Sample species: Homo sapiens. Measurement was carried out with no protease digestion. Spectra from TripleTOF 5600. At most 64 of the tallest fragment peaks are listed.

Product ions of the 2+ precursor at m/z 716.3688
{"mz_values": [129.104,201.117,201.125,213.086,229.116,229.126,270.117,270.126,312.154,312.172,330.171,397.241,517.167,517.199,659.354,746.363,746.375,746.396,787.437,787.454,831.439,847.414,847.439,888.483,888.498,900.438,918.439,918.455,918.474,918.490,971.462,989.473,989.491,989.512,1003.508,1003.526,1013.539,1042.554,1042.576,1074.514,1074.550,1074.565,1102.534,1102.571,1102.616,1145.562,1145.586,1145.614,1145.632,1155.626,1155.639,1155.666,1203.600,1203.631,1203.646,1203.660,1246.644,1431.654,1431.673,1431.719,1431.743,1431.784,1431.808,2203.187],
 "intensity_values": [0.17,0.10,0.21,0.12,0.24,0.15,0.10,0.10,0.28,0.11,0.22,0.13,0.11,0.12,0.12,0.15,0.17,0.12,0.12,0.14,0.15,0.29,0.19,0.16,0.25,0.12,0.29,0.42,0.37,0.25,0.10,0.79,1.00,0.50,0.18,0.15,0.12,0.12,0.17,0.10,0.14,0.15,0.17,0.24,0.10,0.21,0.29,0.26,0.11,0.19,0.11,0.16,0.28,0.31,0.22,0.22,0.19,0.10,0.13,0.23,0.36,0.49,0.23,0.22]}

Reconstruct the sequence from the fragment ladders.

Precursor m/z 716.3688, charge 2+, neutral mass 1430.723 Da.

Series: y; read from: C-terminus; start: water plus a proton (19.018):
y(n) 746.363: +727.345 = an unassigned stretch
y(n) 847.414: +101.051 = T
y(n) 918.455: +71.041 = A
y(n) 989.491: +71.036 = A
y(n) 1102.571: +113.080 = L/I
y(n) 1203.631: +101.060 = T
What remains between the final y ion and the whole peptide (MH+)? 228.10 = a gap that fits D + L/I, or E + V, or M + P, or N + N (order open)

b series read N-terminus first; origin at a proton (1.007):
b2 229.116: +228.109 = a gap that fits D + L/I, or E + V, or M + P (order open)
b3 330.171: +101.055 = T
b(n) 1042.554: +712.383 = an unassigned stretch
b(n) 1155.639: +113.085 = L/I
Difference between MH+ less water and the last b ion: 258.08 = a gap consistent with E + E

The complement of y 746.363 lies 356.18 from b 1042.554: an unassigned stretch

That gives (228.109 Da)TLAAT(356.18 Da)L(258.08 Da); these steps do not settle the rest. Each L may be isoleucine.

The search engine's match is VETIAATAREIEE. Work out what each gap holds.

- VE: calculated 228.111, observed 228.109
- ARE: calculated 356.181, observed 356.18
- EE: calculated 258.085, observed 258.08
The whole peptide comes to 1430.725 Da, against 1430.723 measured.

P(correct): 99%
Peak annotations: a2+ = 201.125 | b2+ = 229.116 | b3-H2O+ = 312.154 | b3+ = 330.171 | y6+ = 746.363 | y7+ = 847.414 | y8-H2O+ = 900.438 | y8+ = 918.455 | y9-H2O+ = 971.462 | y9+ = 989.491 | b10+ = 1042.554 | y10+ = 1102.571 | b11+ = 1155.639 | y11+ = 1203.631 | precursor+ = 1431.743